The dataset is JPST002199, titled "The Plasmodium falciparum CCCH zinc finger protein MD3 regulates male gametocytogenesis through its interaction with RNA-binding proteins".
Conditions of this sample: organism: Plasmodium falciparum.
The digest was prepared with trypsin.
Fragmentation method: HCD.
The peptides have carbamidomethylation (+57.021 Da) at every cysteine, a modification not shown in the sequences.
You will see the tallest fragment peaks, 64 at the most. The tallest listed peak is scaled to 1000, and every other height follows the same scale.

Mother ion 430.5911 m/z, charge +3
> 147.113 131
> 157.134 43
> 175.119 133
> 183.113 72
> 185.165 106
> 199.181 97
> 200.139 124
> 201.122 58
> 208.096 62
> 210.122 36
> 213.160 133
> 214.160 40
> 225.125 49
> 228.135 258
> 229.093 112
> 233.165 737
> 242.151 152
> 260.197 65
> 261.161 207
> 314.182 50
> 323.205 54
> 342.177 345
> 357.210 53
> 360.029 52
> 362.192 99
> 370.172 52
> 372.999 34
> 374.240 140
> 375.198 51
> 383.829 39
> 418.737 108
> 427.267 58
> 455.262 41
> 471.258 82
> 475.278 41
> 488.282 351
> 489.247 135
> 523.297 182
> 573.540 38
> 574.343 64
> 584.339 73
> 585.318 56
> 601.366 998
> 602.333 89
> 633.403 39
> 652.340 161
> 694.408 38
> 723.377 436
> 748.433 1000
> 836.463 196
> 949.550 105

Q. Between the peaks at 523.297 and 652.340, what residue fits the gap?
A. The two peaks differ by 129.043; this matches glutamate (E), residue mass 129.043.

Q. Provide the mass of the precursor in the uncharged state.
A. Applying (m/z − 1.00728) × 3 yields 1288.751 Da.

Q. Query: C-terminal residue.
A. It is arginine (R).

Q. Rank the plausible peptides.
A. LQVLIAEGYKR (confidence 99%)

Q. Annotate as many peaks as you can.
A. 175.12 = y1 | 225.13 = b2-NH3 | 242.15 = b2 | 323.21 = b3-H2O | 362.19 = y6++ | 418.74 = y7++ | 475.28 = y8++ | 523.30 = y4 | 652.34 = y5 | 723.38 = y6 | 836.46 = y7 | 949.55 = y8